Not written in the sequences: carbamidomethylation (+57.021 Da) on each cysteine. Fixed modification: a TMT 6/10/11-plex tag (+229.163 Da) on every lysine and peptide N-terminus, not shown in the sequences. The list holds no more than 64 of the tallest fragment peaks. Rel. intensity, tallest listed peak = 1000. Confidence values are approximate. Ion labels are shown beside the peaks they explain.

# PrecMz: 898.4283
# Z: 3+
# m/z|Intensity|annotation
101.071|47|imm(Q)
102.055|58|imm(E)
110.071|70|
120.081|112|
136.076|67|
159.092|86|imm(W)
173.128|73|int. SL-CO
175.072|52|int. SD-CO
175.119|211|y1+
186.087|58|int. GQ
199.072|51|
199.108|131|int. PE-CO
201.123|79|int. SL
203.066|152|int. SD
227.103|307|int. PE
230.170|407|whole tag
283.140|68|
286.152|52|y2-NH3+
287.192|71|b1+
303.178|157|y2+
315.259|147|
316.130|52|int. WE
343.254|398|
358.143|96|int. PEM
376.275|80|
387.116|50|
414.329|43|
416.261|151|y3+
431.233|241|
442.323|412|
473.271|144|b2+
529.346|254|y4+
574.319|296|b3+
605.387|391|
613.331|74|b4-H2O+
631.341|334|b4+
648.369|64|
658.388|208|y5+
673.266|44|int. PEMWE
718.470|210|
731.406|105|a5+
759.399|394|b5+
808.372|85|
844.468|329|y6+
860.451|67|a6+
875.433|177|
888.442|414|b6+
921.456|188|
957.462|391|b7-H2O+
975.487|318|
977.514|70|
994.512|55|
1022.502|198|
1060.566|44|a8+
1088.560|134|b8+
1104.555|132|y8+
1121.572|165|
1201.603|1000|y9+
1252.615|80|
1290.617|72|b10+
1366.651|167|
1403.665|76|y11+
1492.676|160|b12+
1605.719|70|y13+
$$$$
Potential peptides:
* GWTGQESLSDSDPEMWELLQR, probability 99%
Modifications: only the fixed ones
Molecular formula: C114[13C]4H178N29[15N]O40S
Theoretical neutral mass: 2692.2642 Da
Error: -0.4 ppm
Bonds covered: 16 of 20
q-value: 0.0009
Protein match: Serine hydroxymethyltransferase, mitochondrial (SHMT2, P34897)
Residues: 42-62
Neutral mass: 2692.263 Da

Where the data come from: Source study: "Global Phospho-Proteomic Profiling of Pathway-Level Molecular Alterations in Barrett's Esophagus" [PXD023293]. Sample organism: Homo sapiens. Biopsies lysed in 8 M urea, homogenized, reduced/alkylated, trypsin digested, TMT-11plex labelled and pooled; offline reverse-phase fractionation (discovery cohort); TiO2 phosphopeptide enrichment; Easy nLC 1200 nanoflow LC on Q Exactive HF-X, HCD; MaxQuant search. Conditions of this sample: material: esophageal biopsy; multiplexed: Barrett's esophagus, paired adjacent normal and non-Barrett's control biopsies. Cleaved with trypsin. Acquisition instrument: Q Exactive HF-X. Processing: isotope clusters collapsed and converted to charge 1; other peaks left as measured.